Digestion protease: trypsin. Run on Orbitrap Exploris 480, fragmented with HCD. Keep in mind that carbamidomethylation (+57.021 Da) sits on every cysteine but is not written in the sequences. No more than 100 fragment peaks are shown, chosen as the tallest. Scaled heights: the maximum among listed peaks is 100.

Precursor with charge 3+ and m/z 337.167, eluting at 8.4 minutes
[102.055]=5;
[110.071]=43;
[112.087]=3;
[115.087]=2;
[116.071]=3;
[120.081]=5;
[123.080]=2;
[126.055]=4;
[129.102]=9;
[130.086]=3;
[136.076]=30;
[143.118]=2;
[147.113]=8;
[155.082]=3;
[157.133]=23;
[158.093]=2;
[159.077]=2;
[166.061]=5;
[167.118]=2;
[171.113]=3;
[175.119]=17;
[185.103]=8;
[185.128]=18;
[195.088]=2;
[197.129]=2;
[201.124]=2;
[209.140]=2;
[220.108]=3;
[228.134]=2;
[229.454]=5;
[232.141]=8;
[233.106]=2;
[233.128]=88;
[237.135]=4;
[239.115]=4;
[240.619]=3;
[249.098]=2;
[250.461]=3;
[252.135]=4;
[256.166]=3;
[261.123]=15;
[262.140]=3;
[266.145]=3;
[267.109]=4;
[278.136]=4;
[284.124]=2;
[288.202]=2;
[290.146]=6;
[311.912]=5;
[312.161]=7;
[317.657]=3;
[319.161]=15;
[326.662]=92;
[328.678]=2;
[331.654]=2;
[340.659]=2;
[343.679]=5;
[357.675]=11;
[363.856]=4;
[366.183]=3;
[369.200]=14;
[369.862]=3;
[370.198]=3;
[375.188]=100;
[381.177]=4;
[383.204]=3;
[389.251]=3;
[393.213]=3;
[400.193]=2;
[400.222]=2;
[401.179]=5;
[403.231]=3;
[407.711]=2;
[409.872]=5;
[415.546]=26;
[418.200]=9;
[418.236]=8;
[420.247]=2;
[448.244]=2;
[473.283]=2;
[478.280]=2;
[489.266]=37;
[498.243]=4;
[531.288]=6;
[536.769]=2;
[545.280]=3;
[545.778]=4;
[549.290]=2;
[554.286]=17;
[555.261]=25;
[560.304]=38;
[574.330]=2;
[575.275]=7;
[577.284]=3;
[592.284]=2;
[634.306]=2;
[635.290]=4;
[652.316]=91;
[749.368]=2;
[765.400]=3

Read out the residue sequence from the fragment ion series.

The precursor is at m/z 337.167, its charge is 3+, and its neutral mass is 1008.479 Da.

y series (read from the C-terminus; start 19.018, water plus a proton):
y1 175.119: +156.101 = R
y2 232.141: +57.022 = G
y3 369.200: +137.059 = H
y4 498.243: +129.043 = E
y5 555.261: +57.018 = G
y6 652.316: +97.055 = P
y7 749.368: +97.052 = P
From the last y ion to the intact peptide (MH+): 260.12 = tentatively L/I + M(+15.99), or P + Y, order unknown

Putting the steps together: [gap 260.12]PPGEHGR. This is not a full sequence.

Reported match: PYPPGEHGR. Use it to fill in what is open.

260.12: PY, 260.116 by calculation
The peptide's calculated mass is 1008.478 Da.

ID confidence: 99%
Labelled peaks: 102.055 = Imm-E | 110.071 = Imm-H | 112.087 = Imm-R-NH3 | 136.076 = Imm-Y | 155.082 = int(PG) | 158.093 = y1-NH3 | 175.119 = y1 | 185.103 = y3 2+ | 195.088 = int(HG) | 232.141 = y2 | 233.128 = a2 | 239.115 = int(EH-CO) | 240.619 = y4-H2O 2+ | 249.098 = int(EH-H2O) | 250.461 = y7 3+ | 252.135 = int(PPG) | 261.123 = b2 | 267.109 = int(EH) | 278.136 = y5 2+ | 284.124 = int(PGE) | 317.657 = y6-H2O 2+ | 326.662 = y6 2+ | 366.183 = y7-H2O 2+ | 369.200 = y3 | 375.188 = y7 2+ | 381.177 = int(PPGE) | 498.243 = y4 | 555.261 = y5 | 634.306 = y6-H2O | 635.290 = y6-NH3 | 652.316 = y6 | 749.368 = y7